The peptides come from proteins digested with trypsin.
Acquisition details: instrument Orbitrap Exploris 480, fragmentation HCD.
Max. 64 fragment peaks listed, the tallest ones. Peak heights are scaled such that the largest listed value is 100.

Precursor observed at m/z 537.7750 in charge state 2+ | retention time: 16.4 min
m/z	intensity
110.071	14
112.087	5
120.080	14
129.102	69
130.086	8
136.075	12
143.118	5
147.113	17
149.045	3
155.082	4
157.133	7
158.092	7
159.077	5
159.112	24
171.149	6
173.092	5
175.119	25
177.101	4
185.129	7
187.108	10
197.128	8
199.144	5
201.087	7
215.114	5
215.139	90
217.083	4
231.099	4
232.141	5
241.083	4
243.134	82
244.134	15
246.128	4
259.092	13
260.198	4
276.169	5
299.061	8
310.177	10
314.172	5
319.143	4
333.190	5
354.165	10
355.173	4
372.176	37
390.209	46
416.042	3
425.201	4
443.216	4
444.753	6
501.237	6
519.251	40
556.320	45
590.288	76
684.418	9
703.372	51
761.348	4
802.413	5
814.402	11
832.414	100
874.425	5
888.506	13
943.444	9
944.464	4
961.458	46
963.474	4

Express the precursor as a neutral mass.
It comes to 1073.535 Da, via (m/z − 1.00728) × 2.

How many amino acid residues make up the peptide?
10 residues.

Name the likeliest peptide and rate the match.
IEELAEGTGR
Estimated confidence: 99%

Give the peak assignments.
- immonium R-NH3, 112.087
- internal LA-CO, 157.133
- y1-NH3, 158.092
- internal GT, 159.077
- internal AE-CO, 173.092
- y1, 175.119
- internal LA, 185.129
- internal AE, 201.087
- y2-NH3, 215.114
- a2, 215.139
- internal EE-CO, 231.099
- y2, 232.141
- internal EE-H2O, 241.083
- b2, 243.134
- internal EE, 259.092
- internal ELA, 314.172
- y3, 333.190
- b3-H2O, 354.165
- b3, 372.176
- y4, 390.209
- internal EELA, 443.216
- y5-H2O, 501.237
- y5, 519.251
- y6, 590.288
- y7, 703.372
- y8-H2O, 814.402
- y8, 832.414
- y9-H2O, 943.444
- y9, 961.458

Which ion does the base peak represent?
m/z 832.414, ion y8, the last 8 residues (ELAEGTGR), charge 1+.

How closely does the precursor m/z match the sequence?
Theory gives m/z 537.7749; the error is then +0.1 ppm.